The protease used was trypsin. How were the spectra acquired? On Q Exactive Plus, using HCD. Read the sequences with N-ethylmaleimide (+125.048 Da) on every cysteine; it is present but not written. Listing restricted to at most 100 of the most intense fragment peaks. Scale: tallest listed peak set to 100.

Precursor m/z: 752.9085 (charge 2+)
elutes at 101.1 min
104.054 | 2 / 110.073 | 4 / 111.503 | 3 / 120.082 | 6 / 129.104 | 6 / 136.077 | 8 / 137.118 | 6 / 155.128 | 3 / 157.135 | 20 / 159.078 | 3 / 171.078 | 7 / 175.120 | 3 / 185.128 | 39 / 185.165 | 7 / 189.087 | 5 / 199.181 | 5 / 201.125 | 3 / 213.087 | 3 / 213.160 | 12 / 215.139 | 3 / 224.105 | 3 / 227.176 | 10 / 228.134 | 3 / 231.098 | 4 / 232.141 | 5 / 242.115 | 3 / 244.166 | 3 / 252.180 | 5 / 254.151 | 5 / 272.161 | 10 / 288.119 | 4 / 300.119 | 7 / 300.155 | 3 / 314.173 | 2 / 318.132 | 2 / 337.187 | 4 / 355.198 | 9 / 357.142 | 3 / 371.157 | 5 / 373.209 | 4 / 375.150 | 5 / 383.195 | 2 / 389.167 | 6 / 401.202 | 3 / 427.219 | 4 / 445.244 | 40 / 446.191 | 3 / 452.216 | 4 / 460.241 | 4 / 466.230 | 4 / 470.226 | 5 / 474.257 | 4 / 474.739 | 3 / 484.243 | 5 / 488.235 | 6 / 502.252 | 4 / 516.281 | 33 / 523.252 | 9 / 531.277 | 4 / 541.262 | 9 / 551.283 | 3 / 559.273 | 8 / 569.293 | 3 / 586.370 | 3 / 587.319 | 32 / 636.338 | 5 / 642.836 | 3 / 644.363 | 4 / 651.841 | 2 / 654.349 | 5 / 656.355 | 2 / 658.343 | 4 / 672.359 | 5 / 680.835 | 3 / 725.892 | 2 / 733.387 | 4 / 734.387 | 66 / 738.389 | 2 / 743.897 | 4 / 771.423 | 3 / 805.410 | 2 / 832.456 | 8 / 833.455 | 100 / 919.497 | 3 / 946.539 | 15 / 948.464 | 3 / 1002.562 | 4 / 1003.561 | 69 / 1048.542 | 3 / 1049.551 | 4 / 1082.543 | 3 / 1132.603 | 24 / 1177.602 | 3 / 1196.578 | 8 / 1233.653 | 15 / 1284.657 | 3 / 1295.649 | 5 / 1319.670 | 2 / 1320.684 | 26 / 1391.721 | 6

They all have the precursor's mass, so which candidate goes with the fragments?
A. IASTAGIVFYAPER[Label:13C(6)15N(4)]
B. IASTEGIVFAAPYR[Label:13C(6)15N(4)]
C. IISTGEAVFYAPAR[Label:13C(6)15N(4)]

Answer B: IASTEGIVFAAPYR[Label:13C(6)15N(4)].

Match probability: 0.99
Ions assigned:
mz,ion
833.455,y7
1003.561,y9
734.387,y6
445.244,y3
185.128,b2
516.281,y4
587.319,y5
1320.684,b13
1132.603,y10
157.135,a2
946.539,y8
1233.653,y11
213.160,int(IV)
272.161,b3
355.198,b4-H2O
541.262,b6-H2O
559.273,b6
136.077,Imm-Y
300.119,int(STE-H2O)
171.078,int(ST-H2O)
185.165,int(IV-CO)
1391.721,y13
120.082,Imm-F
389.167,int(ASTE)
672.359,b7
654.349,b7-H2O
189.087,int(ST)
254.151,b3-H2O
375.150,int(STEG)
484.243,b5-H2O
644.363,a7
502.252,b5
474.257,a5
743.897,p-H2O^2
373.209,b4
288.119,int(TEG)
231.098,int(TE)
531.277,a6
300.155,int(EGI)
244.166,a3
213.087,int(TE-H2O)
159.078,int(AS)
401.202,int(TEGI)
771.423,b8
318.132,int(STE)
651.841,y12-H2O^2